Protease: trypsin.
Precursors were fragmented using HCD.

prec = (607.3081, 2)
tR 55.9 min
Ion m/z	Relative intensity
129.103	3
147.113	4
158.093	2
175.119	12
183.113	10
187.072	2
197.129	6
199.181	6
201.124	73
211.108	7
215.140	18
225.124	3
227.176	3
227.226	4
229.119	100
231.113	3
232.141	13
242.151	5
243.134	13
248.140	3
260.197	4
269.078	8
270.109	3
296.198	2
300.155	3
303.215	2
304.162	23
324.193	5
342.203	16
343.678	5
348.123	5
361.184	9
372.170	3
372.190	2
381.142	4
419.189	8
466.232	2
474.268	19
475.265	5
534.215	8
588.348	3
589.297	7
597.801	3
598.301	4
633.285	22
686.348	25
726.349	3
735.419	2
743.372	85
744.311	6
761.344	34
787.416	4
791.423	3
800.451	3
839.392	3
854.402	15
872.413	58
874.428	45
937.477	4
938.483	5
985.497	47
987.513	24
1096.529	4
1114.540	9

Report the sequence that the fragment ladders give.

The precursor ion at m/z 607.3081 carries charge 2+, so its neutral mass is 1212.602 Da.

y series, read from the C-terminus, starting from water plus a proton (19.018):
y1 175.119: +156.101 = R
y2 232.141: +57.022 = G
y3 361.184: +129.043 = E
y4 474.268: +113.084 = L/I
y5 589.297: +115.029 = D
y6 686.348: +97.051 = P
y7 743.372: +57.024 = G
y8 872.413: +129.041 = E
y9 985.497: +113.084 = L/I
y10 1114.540: +129.043 = E
Gap between the last y ion and the whole peptide (MH+): 99.07 = V

From the N-terminus, the b series, with one proton (1.007) as its origin:
b2 229.119: +228.112 = possibly D + L/I, or E + V, or M + P
b3 342.203: +113.084 = L/I

The assignment is VEIEGPDIEGR, and calculation gives its mass as 1212.599 Da. Caveat: nothing in these steps tells L from I.

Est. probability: 0.99
Ion assignments: y1-NH3 158.093 | y1 175.119 | int(EG) 187.072 | a2 201.124 | b2-H2O 211.108 | int(EI-CO) 215.140 | int(EI-H2O) 225.124 | b2 229.119 | y2 232.141 | int(EI) 243.134 | int(GPD) 270.109 | int(IEG) 300.155 | b3-H2O 324.193 | b3 342.203 | y6 2+ 343.678 | y3 361.184 | y7 2+ 372.190 | y4 474.268 | y5 589.297 | p-H2O 2+ 598.301 | y6 686.348 | y7-NH3 726.349 | y7 743.372 | y8-H2O 854.402 | y8 872.413 | y9 985.497 | y10-H2O 1096.529 | y10 1114.540